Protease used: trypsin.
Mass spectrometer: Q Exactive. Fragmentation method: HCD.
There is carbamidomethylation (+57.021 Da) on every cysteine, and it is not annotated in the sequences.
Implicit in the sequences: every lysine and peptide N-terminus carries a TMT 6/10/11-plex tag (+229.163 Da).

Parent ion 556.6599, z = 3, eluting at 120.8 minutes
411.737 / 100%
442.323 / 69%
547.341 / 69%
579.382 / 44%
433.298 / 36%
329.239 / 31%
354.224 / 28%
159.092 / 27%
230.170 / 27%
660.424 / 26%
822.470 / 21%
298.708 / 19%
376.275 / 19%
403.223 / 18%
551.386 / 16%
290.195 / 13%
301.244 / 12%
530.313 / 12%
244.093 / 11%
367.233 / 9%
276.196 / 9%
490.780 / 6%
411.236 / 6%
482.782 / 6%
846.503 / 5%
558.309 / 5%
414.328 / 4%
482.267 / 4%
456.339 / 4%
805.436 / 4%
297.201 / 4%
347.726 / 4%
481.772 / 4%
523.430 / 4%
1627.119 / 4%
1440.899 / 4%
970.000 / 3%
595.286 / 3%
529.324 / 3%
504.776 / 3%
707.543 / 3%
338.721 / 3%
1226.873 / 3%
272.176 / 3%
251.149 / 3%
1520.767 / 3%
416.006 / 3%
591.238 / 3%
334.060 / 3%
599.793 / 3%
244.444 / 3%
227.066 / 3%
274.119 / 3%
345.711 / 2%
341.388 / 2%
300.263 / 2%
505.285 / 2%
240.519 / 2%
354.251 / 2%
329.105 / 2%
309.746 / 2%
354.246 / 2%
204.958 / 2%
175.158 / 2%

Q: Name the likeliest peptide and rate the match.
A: VLHQDWLNGK
Est. probability: 99%
Alternative assignments: -

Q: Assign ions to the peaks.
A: {"b5++": 411.737, "b2": 442.323, "y3": 547.341, "b3": 579.382, "y2": 433.298, "b1": 329.239, "b4++": 354.224, "W immonium": 159.092, "tag ion": 230.170, "y4": 660.424, "b5": 822.470, "y1": 376.275, "b5-NH3++": 403.223, "a3": 551.386, "b3++": 290.195, "a1": 301.244, "y3-NH3": 530.313, "internal QD": 244.093, "y5": 846.503, "a2": 414.328, "b5-NH3": 805.436, "b6++": 504.776, "internal LH": 251.149, "b4-NH3++": 345.711}

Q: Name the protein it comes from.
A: Immunoglobulin gamma-1 heavy chain (P0DOX5), residues 310 to 319; the same sequence is also encoded elsewhere (other genes: 3).

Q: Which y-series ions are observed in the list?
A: y1, y2, y3, y4 and y5.

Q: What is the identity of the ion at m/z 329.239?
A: The ion observed at m/z 329.239 is b1. It represents the first residue (V), charge 1+.

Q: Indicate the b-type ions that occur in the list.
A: b1, b2, b3, b4, b5 and b6.